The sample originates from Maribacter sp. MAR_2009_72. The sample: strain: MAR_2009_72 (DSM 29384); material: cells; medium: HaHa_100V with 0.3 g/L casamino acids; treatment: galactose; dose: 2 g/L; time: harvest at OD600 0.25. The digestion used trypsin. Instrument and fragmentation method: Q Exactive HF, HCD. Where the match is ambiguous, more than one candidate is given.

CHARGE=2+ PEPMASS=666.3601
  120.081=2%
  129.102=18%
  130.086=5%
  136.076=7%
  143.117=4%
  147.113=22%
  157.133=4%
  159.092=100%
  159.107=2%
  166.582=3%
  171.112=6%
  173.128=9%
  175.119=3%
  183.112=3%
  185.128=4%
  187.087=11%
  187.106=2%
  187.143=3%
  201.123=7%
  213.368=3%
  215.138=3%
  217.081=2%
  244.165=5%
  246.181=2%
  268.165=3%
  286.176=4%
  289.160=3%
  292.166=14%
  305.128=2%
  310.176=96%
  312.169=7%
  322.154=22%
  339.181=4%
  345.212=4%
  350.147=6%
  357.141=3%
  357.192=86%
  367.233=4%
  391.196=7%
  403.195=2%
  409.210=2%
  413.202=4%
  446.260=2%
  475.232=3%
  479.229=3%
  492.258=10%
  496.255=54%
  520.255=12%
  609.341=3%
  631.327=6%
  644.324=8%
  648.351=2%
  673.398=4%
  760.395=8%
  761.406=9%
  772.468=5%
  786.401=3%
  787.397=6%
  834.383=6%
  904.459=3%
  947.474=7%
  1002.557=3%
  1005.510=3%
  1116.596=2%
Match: AITVISN[Deamidated]ADTPTK (prob. 70%)
Annotation: y1+ 147.113; y3+ 345.212; y4+ 446.260; y8+ 834.383; y9+ 947.474; b2+ 185.128; b3+ 286.176; y1-H2O+ 129.102; y1-NH3+ 130.086; b3-H2O+ 268.165; b4-H2O+ 367.233; a2+ 157.133